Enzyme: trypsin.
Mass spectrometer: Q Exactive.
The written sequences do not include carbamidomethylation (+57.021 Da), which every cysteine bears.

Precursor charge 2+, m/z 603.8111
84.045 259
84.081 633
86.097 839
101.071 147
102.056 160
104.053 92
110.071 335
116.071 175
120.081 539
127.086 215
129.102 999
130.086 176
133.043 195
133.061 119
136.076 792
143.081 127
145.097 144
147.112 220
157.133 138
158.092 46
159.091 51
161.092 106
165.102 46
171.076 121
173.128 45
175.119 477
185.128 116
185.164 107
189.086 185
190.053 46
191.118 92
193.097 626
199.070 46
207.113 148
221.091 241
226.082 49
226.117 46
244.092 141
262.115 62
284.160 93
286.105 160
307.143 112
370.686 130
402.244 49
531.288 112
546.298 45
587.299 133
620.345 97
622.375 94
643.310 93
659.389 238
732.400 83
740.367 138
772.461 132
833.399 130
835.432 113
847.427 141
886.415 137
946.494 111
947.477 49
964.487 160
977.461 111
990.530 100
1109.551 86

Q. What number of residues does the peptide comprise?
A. Residue count: 10.

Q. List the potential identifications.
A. DTSMIKELNR
Posterior probability: 0.99
Alternative assignments: none

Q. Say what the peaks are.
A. 84.045: E-H2O immonium | 84.081: K-NH3 immonium | 86.097: L/I immonium | 102.056: E immonium | 104.053: M immonium | 158.092: y1-NH3 | 175.119: y1 | 189.086: a2 | 199.070: b2-H2O | 286.105: b3-H2O | 402.244: y3 | 531.288: y4 | 546.298: y9^2 | 659.389: y5 | 772.461: y6 | 990.530: y8

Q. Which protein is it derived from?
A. Translocon Sec61/SecY plug domain-containing protein (DPMN_023268, A0A9D4RBL5), residues 406 to 415.